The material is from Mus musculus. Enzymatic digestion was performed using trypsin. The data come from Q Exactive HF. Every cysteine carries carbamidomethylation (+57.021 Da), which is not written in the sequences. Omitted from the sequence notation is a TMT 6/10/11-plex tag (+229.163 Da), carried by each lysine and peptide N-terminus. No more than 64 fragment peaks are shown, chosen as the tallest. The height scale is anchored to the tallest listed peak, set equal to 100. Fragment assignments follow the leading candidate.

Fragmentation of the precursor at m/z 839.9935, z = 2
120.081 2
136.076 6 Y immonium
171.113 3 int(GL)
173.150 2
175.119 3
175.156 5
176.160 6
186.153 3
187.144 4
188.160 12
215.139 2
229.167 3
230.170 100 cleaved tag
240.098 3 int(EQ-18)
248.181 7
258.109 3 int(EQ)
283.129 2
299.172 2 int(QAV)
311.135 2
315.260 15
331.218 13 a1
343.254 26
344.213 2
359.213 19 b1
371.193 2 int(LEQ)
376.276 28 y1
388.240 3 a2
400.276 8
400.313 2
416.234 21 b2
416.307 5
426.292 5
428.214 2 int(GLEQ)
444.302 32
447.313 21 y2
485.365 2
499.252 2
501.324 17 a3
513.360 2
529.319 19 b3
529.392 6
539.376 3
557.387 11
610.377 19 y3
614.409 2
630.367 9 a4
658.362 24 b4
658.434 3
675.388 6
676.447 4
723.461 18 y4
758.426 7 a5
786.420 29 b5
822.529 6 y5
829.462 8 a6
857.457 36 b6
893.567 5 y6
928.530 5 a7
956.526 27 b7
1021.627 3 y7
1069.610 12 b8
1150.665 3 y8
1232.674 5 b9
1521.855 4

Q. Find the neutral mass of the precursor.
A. 1677.972 Da, from (m/z − 1.00728) × 2.

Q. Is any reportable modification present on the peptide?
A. No modification to report.

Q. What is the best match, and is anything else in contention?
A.
1) EGLEQAVLYAK, 99%

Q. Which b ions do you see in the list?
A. b1, b2, b3, b4, b5, b6, b7, b8 and b9.

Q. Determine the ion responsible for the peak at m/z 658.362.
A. The peak at m/z 658.362 is b4: the first 4 residues (EGLE), charge 1+.